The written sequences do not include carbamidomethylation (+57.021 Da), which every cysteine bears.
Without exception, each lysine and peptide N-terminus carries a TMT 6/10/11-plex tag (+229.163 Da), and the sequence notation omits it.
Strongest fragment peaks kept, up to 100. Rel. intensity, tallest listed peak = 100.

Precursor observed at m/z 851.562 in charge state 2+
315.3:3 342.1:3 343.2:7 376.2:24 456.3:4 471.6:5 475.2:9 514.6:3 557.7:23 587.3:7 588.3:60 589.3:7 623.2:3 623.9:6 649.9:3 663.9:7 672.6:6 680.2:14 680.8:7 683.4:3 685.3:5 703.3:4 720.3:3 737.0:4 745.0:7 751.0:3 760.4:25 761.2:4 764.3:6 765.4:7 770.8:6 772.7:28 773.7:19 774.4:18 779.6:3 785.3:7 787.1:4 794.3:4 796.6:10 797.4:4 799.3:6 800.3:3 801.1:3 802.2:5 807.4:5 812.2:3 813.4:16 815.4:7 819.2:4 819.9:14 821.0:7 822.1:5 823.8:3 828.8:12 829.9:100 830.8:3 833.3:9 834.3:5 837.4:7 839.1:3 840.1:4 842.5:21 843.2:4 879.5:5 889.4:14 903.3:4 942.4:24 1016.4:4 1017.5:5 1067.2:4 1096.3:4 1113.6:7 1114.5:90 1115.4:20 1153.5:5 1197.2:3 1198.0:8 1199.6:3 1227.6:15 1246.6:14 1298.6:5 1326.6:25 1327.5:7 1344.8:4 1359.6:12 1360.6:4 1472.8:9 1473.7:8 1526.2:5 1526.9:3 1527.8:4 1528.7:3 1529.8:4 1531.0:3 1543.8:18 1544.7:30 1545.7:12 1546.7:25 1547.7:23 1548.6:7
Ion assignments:
1114.5 → b6
588.3 → y3
1326.6 → b8
760.4 → y5
376.2 → y1
942.4 → b4
557.7 → b6^2+
842.5 → precursor-H2O^2+
1115.4 → b6 13C
813.4 → b3
1227.6 → b7
680.2 → y8^2+
1246.6 → y7
889.4 → y6
1359.6 → y8
796.6 → b3-NH3
475.2 → y2
1327.5 → b8 13C
785.3 → a3
589.3 → y3 13C
685.3 → y4-H2O
1360.6 → y8 13C
703.3 → y4
456.3 → b2
761.2 → y5 13C
Top candidate: LIKEGDIVK
How sure: 0.60
Lower-ranked matches: ILKEGDLVK (0.40)
The sequence fits with Ile and with Leu.
Neutral mass: 1701.109 Da

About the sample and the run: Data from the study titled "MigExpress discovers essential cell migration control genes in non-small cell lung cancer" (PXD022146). The sample comes from Homo sapiens. Sample details: material: cultured cells (cell lysate); medium: RPMI with 10% FBS. Digest: trypsin. Instrument = Orbitrap Fusion Lumos; fragmentation = CID. Low-resolution MS/MS; allow 0.5 m/z on fragment masses.